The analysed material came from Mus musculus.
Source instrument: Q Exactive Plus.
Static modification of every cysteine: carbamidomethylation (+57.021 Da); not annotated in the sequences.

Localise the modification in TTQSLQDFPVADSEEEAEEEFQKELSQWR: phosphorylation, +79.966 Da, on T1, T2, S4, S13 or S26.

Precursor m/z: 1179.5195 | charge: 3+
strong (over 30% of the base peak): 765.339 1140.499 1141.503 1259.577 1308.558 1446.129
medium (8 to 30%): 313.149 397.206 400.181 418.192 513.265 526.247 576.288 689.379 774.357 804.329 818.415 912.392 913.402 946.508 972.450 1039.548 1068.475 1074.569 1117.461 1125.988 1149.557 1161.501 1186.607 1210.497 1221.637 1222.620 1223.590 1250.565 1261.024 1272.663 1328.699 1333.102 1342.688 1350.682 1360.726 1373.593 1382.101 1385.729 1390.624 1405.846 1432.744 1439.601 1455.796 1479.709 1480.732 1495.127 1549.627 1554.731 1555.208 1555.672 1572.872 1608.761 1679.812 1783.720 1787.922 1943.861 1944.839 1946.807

ion(s): b4+ at 418.192, y21++ at 1308.558 and y22++ at 1382.101 | fits: S13 | does not fit: S4. Ion evidence (b4+ at 418.192, y21++ at 1308.558 and y22++ at 1382.101) fits S13, not T2. Ion(s) b4+ at 418.192, y21++ at 1308.558 and y22++ at 1382.101: match for S13, no match for T1. The position is S13, as in TTQSLQDFPVADS(ph)EEEAEEEFQKELSQWR.

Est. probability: 99%
Interpreted peaks:
313.149: b3-H2O+
400.181: b4-H2O+
418.192: b4+
513.265: b5-H2O+
576.288: y4+
689.379: y5+
774.357: b7+
818.415: y6+
946.508: y7+
1068.475: y17-H3PO4++
1074.569: y8+
1117.461: y17++
1125.988: y18-H3PO4++
1161.501: y19-H3PO4++
1210.497: y19++
1221.637: y9+
1259.577: y21-H3PO4++
1308.558: y21++
1333.102: y22-H3PO4++
1350.682: y10+
1373.593: y22-NH3++
1382.101: y22++
1390.624: y23-H3PO4++
1439.601: y23++
1479.709: y11+
1480.732: y11+ isotope
1495.127: y24-NH3++
1608.761: y12+
1679.812: y13+